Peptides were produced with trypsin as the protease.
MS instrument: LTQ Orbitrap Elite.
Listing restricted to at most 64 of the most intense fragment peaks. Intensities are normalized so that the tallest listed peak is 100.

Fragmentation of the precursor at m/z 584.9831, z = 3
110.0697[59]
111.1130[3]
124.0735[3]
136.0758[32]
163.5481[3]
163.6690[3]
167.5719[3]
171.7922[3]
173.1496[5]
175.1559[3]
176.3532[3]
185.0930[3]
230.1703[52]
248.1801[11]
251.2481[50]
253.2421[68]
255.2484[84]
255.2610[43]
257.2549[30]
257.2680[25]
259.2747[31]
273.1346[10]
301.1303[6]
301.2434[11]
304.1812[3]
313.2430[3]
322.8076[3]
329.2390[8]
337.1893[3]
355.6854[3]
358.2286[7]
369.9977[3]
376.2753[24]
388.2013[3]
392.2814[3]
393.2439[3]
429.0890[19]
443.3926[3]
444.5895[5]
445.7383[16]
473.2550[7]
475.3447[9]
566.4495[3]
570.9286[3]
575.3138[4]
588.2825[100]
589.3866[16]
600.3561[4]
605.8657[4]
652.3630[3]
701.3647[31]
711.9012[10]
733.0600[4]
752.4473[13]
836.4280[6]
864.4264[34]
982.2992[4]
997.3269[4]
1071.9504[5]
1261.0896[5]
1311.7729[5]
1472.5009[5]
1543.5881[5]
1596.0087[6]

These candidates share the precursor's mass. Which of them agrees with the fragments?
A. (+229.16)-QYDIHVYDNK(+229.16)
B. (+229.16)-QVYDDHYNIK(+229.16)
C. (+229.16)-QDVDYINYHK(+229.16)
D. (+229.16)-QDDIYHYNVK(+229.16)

Option D: (+229.16)-QDDIYHYNVK(+229.16).

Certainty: 0.99
Assignments: 110.0697: imm. H, 136.0758: imm. Y, 230.1703: cleaved tag, 358.2286: b1, 376.2753: y1, 473.2550: b2, 475.3447: y2, 588.2825: b3, 589.3866: y3, 701.3647: b4, 752.4473: y4, 864.4264: b5